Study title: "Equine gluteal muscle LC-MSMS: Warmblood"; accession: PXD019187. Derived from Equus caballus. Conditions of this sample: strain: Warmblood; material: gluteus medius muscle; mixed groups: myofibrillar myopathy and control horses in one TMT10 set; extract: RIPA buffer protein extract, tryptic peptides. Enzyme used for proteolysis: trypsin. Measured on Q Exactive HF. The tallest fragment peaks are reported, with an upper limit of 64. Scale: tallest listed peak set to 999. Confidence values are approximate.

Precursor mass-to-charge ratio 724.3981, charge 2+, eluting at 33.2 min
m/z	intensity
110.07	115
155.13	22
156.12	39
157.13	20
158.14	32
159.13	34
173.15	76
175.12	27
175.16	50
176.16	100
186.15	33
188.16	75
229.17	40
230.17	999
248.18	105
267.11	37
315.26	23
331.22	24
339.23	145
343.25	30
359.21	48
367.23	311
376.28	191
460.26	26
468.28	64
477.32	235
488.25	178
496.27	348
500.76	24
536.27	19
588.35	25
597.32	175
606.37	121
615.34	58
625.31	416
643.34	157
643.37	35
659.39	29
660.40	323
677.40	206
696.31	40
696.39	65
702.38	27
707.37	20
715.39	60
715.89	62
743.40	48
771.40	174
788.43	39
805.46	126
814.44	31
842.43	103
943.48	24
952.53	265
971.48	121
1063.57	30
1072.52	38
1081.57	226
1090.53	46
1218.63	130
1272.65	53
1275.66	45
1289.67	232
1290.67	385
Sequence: [TMT6plex]-HEFQAETK[TMT6plex]
Confidence: very strong, 99%
PTMs: a TMT 6/10/11-plex tag on the N-terminus and a TMT 6/10/11-plex tag on K8 | Theoretical neutral mass: 1446.7873 Da | Precursor error: -3.9 ppm | Share of listed intensity explained: 59% | Cleavages seen: 7 of 7 | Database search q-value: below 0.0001 | Organism: Equus caballus | Observed mass: 1446.782 Da
Matched peaks:
imm(H): 110.07
cleaved tag: 230.17
a1: 339.23
b1: 367.23
y1: 376.28
a2: 468.28
y2: 477.32
b2: 496.27
y3-H2O: 588.35
y3: 606.37
a3: 615.34
b3: 643.34
y4-H2O: 659.39
y4: 677.40
prec-H2O(2+): 715.39
prec-NH3(2+): 715.89
a4: 743.40
b4: 771.40
y5-NH3: 788.43
y5: 805.46
a5: 814.44
b5: 842.43
a6: 943.48
y6: 952.53
b6: 971.48
y7-H2O: 1063.57
b7: 1072.52
y7: 1081.57